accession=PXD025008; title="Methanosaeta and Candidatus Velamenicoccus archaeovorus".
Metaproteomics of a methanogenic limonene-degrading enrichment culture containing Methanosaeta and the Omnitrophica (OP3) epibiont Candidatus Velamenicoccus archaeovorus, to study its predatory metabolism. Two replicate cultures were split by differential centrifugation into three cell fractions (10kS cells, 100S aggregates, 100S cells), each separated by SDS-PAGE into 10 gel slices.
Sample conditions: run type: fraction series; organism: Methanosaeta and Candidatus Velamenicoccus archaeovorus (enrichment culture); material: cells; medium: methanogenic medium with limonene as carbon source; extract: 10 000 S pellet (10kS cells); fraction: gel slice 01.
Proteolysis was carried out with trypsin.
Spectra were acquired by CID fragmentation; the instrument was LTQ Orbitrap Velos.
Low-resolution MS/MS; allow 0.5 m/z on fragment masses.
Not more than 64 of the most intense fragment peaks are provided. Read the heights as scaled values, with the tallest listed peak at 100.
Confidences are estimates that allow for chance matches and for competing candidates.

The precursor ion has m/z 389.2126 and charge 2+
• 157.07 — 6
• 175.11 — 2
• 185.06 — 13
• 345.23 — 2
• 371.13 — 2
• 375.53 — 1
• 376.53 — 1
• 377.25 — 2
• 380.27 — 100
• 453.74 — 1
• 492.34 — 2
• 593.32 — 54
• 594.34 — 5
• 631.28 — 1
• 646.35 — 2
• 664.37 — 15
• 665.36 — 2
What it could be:
1. IATDMVK, 0.99
Formula: C33H60N8O11S | Theoretical neutral mass: 776.4102 Da | Precursor error: +0.5 ppm | Bond coverage: 3 of 6 | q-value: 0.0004
Matched peaks: a2 at 157.07; b2 at 185.06; y3 at 377.25; p-H2O++ at 380.27; y5 at 593.32; y5 iso1 at 594.34; y6-H2O at 646.35; y6 at 664.37; y6 iso1 at 665.36